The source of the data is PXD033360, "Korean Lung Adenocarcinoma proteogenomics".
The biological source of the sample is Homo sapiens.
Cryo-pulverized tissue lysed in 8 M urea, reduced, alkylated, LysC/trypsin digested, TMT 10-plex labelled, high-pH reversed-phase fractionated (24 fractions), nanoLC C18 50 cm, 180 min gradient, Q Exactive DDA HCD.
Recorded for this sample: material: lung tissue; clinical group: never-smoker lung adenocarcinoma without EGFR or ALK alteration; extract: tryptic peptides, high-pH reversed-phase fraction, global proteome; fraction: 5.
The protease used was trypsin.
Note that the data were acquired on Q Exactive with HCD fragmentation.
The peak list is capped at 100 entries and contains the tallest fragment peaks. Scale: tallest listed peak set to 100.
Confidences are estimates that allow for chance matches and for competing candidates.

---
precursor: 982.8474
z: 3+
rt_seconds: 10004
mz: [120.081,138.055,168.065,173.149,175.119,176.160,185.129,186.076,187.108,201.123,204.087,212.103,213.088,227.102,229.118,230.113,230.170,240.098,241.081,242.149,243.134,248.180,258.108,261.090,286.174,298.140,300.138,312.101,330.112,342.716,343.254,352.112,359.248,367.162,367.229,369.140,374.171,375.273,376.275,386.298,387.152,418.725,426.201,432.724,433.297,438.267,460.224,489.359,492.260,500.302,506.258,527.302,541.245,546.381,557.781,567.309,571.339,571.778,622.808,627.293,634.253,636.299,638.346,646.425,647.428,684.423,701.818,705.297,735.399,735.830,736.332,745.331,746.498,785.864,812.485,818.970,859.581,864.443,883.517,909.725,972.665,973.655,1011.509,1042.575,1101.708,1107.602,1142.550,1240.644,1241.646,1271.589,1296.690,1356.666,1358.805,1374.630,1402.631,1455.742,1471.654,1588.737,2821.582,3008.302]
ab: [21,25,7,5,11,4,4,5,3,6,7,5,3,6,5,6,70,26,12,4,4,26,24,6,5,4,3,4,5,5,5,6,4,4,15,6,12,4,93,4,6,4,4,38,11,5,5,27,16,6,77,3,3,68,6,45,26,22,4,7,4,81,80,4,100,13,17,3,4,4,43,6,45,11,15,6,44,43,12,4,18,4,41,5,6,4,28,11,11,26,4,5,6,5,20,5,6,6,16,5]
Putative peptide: (+229.16)-HAEAPEFMEMSVEQEILVTGIK(+229.16) 0.99
Modifications: a TMT 6/10/11-plex tag on the N-terminus and a TMT 6/10/11-plex tag on K22
Molecular formula: C125[13C]8H214N28[15N]2O40S2
Calculated monoisotopic mass: 2945.5284 Da
Error: -2.7 ppm
Matched intensity: 76%
Cleavages seen: 20 of 21
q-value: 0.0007
Protein match: ATP synthase F(1) complex subunit beta, mitochondrial (ATP5F1B, P06576)
Residues: 167-188
Taxon: Homo sapiens
Neutral mass: 2945.520 Da
Cleavage: one end was not made by the enzyme
Marked peaks: y(4) at 647.428, y(1) at 376.275, b(9) 2+ at 636.299, b(4) at 638.346, b(7) 2+ at 506.258, whole tag at 230.170, y(3) at 546.381, b(3) at 567.309, y(5) at 746.498, y(6) at 859.581, b(11)-H2O 2+ at 736.332, b(6) at 864.443, b(7) at 1011.509, b(6) 2+ at 432.724, b(8) at 1142.550, y(2) at 489.359, b(9) at 1271.589, internal-EQ-H2O at 240.098, internal-EQ at 258.108, b(8) 2+ at 571.778, immonium F at 120.081, b(10) at 1402.631, y(7) at 972.665, b(10) 2+ at 701.818, b(1) at 367.229, internal-PEF at 374.171, b(12)-H2O 2+ at 785.864, b(9)-H2O 2+ at 627.293, b(11) 2+ at 745.331, internal-ME at 261.090, y(8) at 1101.708, b(12) at 1588.737, y(10) at 1358.805, internal-PE at 227.102, internal-VT at 201.123, internal-EQ-CO at 230.113, internal-EQE-H2O at 369.140, b(11)-H2O at 1471.654, internal-EQE at 387.152, b(2) at 438.267, internal-VE at 229.118, a(10) at 1374.630, internal-PEFME at 634.253, b(5) at 735.399, y(1)-NH3 at 359.248, internal-EI at 243.134, internal-EAP at 298.140, internal-SV at 187.108